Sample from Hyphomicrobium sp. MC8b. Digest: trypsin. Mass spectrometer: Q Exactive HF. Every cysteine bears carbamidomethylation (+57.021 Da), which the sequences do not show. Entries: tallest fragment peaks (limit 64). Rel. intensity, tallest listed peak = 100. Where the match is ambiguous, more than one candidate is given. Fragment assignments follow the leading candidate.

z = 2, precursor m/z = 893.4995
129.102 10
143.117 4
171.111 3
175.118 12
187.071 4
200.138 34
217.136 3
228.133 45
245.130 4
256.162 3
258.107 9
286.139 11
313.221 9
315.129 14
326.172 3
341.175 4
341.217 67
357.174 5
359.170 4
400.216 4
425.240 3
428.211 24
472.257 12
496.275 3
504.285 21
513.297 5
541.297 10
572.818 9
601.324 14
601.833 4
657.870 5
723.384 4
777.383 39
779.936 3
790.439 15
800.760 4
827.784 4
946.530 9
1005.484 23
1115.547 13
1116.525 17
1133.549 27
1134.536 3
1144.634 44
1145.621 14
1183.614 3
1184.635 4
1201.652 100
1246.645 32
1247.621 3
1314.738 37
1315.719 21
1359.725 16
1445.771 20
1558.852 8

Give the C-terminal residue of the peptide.
That is arginine (R).

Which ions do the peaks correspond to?
175.12 (y1), 200.14 (a2), 217.14 (internal-LM-CO), 228.13 (b2), 245.13 (internal-LM), 313.22 (a3), 341.22 (b3), 472.26 (b4), 572.82 (y11++), 601.32 (y12++), 657.87 (y13++), 723.38 (y14++), 779.94 (y15++), 790.44 (y7), 946.53 (y9), 1144.63 (y11), 1184.64 (y12-NH3), 1201.65 (y12), 1314.74 (y13), 1445.77 (y14), 1558.85 (y15)

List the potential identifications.
NILMIGPTGVGKTEISR [near certain, 99%]
Further peaks fit a co-eluting peptide: GIDAALLQLDGTDNKSR [z=2] - 171.11 (b2), 286.14 (b3), 357.17 (b4), 428.21 (b5), 504.29 (y4), 541.30 (b6), 777.38 (y7), 1133.55 (y10), 1359.73 (y12)